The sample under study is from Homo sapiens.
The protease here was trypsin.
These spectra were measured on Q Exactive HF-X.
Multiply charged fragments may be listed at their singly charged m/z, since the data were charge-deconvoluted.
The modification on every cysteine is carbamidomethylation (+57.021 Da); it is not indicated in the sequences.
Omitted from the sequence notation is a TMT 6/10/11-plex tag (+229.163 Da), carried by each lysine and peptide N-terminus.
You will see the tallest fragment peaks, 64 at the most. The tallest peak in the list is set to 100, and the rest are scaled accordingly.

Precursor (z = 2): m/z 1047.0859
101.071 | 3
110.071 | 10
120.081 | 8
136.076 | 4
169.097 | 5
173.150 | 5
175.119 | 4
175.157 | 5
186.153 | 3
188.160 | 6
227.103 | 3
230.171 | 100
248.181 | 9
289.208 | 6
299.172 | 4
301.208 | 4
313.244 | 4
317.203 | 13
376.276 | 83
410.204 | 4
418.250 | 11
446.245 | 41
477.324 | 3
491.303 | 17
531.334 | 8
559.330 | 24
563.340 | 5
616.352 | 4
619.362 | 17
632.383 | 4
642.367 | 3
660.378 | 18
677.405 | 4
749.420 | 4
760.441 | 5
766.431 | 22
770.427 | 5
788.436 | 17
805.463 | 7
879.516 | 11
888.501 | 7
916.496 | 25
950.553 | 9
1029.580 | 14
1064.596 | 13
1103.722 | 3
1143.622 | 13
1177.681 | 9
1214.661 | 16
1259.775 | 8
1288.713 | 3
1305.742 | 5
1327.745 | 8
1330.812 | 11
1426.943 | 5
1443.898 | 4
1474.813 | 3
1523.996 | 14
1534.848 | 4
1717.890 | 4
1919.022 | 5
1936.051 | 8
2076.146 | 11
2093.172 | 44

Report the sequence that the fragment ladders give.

The precursor has m/z 1047.0859 and charge 2+, which gives a neutral mass of 2092.157 Da.

y ladder, read from the C-terminal end, beginning with water plus a proton (19.018):
y1 376.276: +357.258 = K(+229.16)
y2 491.303: +115.027 = D
y3 619.362: +128.059 = Q
y4 766.431: +147.069 = F
y5 879.516: +113.085 = L/I
y6 950.553: +71.037 = A
y7 1064.596: +114.043 = N
y8 1177.681: +113.085 = L/I
y9 1305.742: +128.061 = Q
y11 1534.848: +229.106 = a gap consistent with Q + T
Going from the last y ion to the whole peptide (MH+): 558.32 = an unassigned stretch

b ions read from the N-terminal end; the starting point is a proton (1.007):
b1 317.203: +316.196 = S with the terminal +229.16
b2 446.245: +129.042 = E
b3 559.330: +113.085 = L/I
b4 660.378: +101.048 = T
b5 788.436: +128.058 = Q
b6 916.496: +128.060 = Q
b7 1029.580: +113.084 = L/I
b8 1143.622: +114.042 = N
b9 1214.661: +71.039 = A
b10 1327.745: +113.084 = L/I
b11 1474.813: +147.068 = F
b13 1717.890: +243.077 = a gap consistent with D + Q, or E + N
From the last b ion up to MH+ less water: 357.26 = K(+229.16)

The matched peptide reads SELTQQLNALFQDK and has a calculated mass of 2092.157 Da. Note that the steps do not separate L from I.

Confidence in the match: very high, 99%
Annotated peaks:
imm(Q)	101.071
imm(F)	120.081
whole tag	230.171
a1	289.208
int. LNA	299.172
b1	317.203
y1	376.276
a2	418.250
b2	446.245
y2	491.303
a3	531.334
b3	559.330
y3	619.362
a4	632.383
b4-H2O	642.367
b4	660.378
a5	760.441
y4	766.431
b5-H2O	770.427
b5	788.436
y5	879.516
a6	888.501
b6	916.496
y6	950.553
b7	1029.580
y7	1064.596
b8	1143.622
y8	1177.681
b9	1214.661
y9-NH3	1288.713
y9	1305.742
b10	1327.745
b11	1474.813
y11	1534.848
b13	1717.890
parent	2093.172